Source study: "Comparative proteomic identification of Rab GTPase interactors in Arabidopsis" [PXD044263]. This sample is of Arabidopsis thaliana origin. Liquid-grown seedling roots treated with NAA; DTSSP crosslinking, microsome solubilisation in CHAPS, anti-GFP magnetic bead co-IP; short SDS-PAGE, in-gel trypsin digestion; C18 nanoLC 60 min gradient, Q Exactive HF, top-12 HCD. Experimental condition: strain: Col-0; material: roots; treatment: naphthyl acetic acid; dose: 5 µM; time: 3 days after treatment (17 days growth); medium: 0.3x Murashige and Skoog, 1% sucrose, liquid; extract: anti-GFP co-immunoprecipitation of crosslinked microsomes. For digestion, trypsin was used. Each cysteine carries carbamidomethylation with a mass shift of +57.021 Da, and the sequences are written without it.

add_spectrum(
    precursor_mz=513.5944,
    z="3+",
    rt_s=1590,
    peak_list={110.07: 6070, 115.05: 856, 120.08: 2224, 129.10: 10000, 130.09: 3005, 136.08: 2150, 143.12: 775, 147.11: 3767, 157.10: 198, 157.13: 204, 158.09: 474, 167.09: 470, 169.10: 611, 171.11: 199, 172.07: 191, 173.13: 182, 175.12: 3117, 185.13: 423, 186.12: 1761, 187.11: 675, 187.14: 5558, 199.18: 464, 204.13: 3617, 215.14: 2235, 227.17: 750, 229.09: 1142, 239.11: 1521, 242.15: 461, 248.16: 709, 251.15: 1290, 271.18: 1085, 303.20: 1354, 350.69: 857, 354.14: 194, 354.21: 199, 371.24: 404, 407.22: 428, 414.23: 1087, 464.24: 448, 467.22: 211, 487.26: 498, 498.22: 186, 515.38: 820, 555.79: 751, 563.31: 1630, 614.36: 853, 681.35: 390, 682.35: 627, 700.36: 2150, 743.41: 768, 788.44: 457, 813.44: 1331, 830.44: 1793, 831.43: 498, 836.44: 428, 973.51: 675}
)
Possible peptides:
1. GGNVTHHEYIQVGK (99%)
Monoisotopic mass: 1537.7637 Da; Precursor mass error: -1.5 ppm; Matched intensity: 50%; Measured neutral mass: 1537.761 Da
Interpreted peaks:
  147.11 y1+
  204.13 y2+
  303.20 y3+
  354.21 y6++
  973.51 y8+
  487.26 y8++
  555.79 y9++
  115.05 b2+
  229.09 b3+
  498.22 b9++
  129.10 y1-H2O+
  130.09 y1-NH3+
  186.12 y2-H2O+
  187.11 y2-NH3+
  414.23 y4-NH3+
  110.07 H immonium
  136.08 Y immonium